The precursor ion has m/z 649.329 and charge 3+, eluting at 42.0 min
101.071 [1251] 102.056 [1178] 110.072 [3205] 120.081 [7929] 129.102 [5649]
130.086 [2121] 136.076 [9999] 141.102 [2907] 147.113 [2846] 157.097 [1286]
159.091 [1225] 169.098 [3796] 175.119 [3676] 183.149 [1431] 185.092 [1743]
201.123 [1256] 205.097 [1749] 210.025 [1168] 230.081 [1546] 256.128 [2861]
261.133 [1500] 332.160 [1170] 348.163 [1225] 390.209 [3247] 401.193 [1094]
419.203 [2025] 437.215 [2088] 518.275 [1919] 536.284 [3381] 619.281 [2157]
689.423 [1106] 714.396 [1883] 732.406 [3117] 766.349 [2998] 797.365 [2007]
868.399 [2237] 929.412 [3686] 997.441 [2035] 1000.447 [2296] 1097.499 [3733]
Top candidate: [Acetyl]-VHSAVITVPAYFNDSQR, probability 0.99
Molecular formula: C87H132N24O27
Monoisotopic mass: 1944.9694 Da
Matched peaks: {"imm. Q": 101.071, "imm. H": 110.072, "imm. F": 120.081, "imm. Y": 136.076, "internal PA-CO": 141.102, "internal PA": 169.098, "y1": 175.119, "internal TV": 201.123, "b2-H2O": 261.133, "internal PAY": 332.160, "b3-H2O": 348.163, "y3": 390.209, "b4-H2O": 419.203, "b4": 437.215, "b5-H2O": 518.275, "b5": 536.284, "y5": 619.281, "b7-H2O": 732.406, "y6": 766.349, "y7": 929.412, "y8": 1000.447, "y9": 1097.499}

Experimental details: Organism(s): Homo sapiens. The sample: material: ejaculated spermatozoa. The digestion used trypsin. Fragmentation was carried out by HCD.